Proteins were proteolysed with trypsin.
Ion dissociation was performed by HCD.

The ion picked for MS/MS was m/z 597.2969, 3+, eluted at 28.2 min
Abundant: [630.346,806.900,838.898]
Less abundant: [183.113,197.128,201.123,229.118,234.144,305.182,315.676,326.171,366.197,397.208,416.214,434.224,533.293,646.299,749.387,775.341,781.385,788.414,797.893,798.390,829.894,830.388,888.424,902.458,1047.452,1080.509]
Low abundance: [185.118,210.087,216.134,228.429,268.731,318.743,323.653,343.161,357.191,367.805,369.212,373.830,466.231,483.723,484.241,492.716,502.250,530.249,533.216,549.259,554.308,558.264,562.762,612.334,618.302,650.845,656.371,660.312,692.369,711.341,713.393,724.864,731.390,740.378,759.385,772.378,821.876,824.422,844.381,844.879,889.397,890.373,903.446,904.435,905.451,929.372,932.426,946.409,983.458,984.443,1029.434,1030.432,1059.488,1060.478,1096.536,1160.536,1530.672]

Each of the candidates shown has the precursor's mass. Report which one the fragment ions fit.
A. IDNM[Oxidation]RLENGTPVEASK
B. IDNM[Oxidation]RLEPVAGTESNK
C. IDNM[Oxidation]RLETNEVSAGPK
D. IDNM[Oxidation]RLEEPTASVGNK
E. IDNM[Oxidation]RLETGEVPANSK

IDNM[Oxidation]RLENGTPVEASK, candidate A. Matches among the b and y ions: 22 for A, 10 for B, 10 for C, 10 for D and 11 for E.

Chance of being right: 99%
Annotated peaks: internal PV at 197.128, a2 at 201.123, y2-H2O at 216.134, b2 at 229.118, y2 at 234.144, y3 at 305.182, y6^2 at 315.676, b5^2 at 323.653, internal PVE at 326.171, b3 at 343.161, y7-H2O^2 at 357.191, y7^2 at 366.197, internal PVEA at 397.208, y4-H2O at 416.214, y4 at 434.224, internal PVEAS at 484.241, b9^2 at 530.249, internal DNM[Oxidation]R at 533.216, y5 at 533.293, y6-H2O at 612.334, a5 at 618.302, y6 at 630.346, b5 at 646.299, y12^2 at 650.845, y7 at 731.390, y14-CH4SO^2 at 749.387, b6 at 759.385, y14-H2O^2 at 772.378, y14^2 at 781.385, y8 at 788.414, y15-CH4SO^2 at 806.900, b7-CH4SO at 824.422, y15-H2O^2 at 829.894, y15-NH3^2 at 830.388, y15^2 at 838.898, b7 at 888.424, y9 at 902.458, b9 at 1059.488, b10-CH4SO at 1096.536, b10 at 1160.536